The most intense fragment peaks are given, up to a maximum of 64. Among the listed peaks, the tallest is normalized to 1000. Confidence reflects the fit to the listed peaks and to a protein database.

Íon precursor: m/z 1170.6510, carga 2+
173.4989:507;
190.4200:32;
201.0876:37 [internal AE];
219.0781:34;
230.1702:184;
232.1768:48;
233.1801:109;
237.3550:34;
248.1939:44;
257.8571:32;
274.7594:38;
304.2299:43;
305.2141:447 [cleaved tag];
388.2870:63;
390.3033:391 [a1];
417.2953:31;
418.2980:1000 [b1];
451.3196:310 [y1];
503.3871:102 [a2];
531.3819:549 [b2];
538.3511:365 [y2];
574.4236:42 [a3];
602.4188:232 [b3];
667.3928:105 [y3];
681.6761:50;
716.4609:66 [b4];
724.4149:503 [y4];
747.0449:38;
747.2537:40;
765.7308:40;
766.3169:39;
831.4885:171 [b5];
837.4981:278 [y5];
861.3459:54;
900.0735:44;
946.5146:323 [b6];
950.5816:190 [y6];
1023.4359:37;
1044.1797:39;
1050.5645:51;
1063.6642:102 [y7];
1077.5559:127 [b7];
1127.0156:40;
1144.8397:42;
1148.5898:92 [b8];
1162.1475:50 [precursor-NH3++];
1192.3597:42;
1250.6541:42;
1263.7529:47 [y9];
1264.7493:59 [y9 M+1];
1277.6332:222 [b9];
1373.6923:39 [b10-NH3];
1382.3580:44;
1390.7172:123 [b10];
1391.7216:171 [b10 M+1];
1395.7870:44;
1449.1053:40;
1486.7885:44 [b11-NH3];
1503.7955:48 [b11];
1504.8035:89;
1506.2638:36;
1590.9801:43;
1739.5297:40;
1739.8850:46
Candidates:
* [TMTpro]-LIANDDMAELLLGESK[TMTpro] (0.99)
Calculated monoisotopic mass: 2339.2903 Da | Precursor error: -1.2 ppm | From protein: Tetratricopeptide repeat protein 7B (Ttc7b, A0A8I6A7F1) | Residues: 37-52 | Precursor neutral mass: 2339.287 Da | Stretches of unproven order: none

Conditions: Sample from Rattus norvegicus. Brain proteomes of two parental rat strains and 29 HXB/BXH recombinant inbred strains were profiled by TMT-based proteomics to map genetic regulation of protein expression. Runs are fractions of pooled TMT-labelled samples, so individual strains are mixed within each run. Peptides were generated by digestion with trypsin. Run on Orbitrap Fusion, fragmented with HCD.